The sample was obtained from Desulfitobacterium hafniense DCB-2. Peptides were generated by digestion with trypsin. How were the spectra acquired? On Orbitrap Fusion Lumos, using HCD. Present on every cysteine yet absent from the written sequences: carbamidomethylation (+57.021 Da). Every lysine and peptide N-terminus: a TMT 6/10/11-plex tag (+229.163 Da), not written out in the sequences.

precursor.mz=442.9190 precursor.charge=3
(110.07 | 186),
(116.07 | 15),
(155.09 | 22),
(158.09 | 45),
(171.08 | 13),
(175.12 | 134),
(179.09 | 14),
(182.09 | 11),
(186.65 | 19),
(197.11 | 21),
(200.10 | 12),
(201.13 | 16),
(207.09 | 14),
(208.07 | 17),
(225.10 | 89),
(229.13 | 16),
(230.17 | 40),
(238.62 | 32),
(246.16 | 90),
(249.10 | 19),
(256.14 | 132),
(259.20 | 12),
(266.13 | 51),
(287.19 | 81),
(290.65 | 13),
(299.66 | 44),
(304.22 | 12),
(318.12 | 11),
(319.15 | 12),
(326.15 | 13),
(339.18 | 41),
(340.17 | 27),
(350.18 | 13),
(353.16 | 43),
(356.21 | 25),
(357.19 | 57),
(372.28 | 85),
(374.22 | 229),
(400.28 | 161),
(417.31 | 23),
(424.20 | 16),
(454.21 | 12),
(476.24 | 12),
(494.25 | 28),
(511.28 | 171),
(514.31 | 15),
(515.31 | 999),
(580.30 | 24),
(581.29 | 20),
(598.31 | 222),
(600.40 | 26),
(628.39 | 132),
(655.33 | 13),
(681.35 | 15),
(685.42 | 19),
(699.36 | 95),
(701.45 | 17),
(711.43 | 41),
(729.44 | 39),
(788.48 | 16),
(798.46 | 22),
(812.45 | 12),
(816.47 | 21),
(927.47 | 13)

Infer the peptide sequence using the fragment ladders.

Neutral precursor mass: 1325.735 Da, from m/z 442.9190 at charge 3+.

Beginning at water plus a proton (19.018), read the y ions from the C-terminus:
y1 175.12: +156.10 = R
y2 246.16: +71.04 = A
y3 374.22: +128.06 = Q
y4 511.28: +137.06 = H
y5 598.31: +87.03 = S
y6 699.36: +101.05 = T
y7 812.45: +113.09 = L/I
y8 927.47: +115.02 = D
From the last y ion to the intact peptide (MH+): 399.27 = possibly A + V, or G + L/I, after taking off the terminal +229.16 (order not shown)

The b-ion series, read from the N-terminus, with a start of 1.007 (one proton):
b1 287.19: +286.18 = G with the terminal +229.16
b2 400.28: +113.09 = L/I
b3 515.31: +115.03 = D
b4 628.39: +113.08 = L/I
b5 729.44: +101.05 = T
b6 816.47: +87.03 = S

We match the spectrum to GIDLTSHQAR, calculated mass 1325.725 Da. Telling L from I takes more than these masses.

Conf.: 99%
Marked peaks: 110.07: imm(H); 158.09: y1-NH3; 175.12: y1; 197.11: internal SH-CO; 200.10: internal QA; 207.09: internal SH-H2O; 225.10: internal SH; 229.13: y2-NH3; 230.17: cleaved tag; 246.16: y2; 256.14: y4^2; 259.20: a1; 266.13: internal HQ; 287.19: b1; 290.65: y5-H2O^2; 299.66: y5^2; 326.15: internal TSH; 350.18: y6^2; 353.16: internal SHQ; 356.21: y3-H2O; 357.19: y3-NH3; 372.28: a2; 374.22: y3; 400.28: b2; 424.20: internal SHQA; 454.21: internal TSHQ; 494.25: y4-NH3; 511.28: y4; 515.31: b3; 580.30: y5-H2O; 581.29: y5-NH3; 598.31: y5; 600.40: a4; 628.39: b4; 681.35: y6-H2O; 699.36: y6; 701.45: a5; 711.43: b5-H2O; 729.44: b5; 788.48: a6; 798.46: b6-H2O; 812.45: y7; 816.47: b6; 927.47: y8